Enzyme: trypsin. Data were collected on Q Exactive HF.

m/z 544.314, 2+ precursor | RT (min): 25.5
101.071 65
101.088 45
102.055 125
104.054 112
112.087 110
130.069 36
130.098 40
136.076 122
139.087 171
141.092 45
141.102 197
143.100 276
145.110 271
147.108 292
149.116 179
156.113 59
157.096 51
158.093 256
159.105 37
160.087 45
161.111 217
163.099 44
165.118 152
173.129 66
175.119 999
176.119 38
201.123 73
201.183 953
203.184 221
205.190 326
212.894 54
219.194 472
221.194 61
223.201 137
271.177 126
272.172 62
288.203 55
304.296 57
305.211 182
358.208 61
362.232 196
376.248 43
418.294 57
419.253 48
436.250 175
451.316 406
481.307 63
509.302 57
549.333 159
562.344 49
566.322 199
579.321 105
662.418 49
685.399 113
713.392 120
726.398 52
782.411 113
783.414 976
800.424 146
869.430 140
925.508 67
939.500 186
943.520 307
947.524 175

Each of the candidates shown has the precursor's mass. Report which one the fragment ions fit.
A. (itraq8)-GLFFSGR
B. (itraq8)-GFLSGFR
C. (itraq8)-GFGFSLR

Choice C ((itraq8)-GFGFSLR).

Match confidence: highly likely
Annotation: {"imm(R-NH3)": 112.087, "y(1)-NH3": 158.093, "y(1)": 175.119, "y(2)-NH3": 271.177, "y(2)": 288.203, "whole tag": 305.211, "y(3)-NH3": 358.208, "b(1)": 362.232, "a(2)": 481.307, "b(2)": 509.302, "b(3)": 566.322, "y(5)": 579.321, "a(4)": 685.399, "b(4)": 713.392, "y(6)": 726.398, "b(5)-H2O": 782.411, "b(5)": 800.424}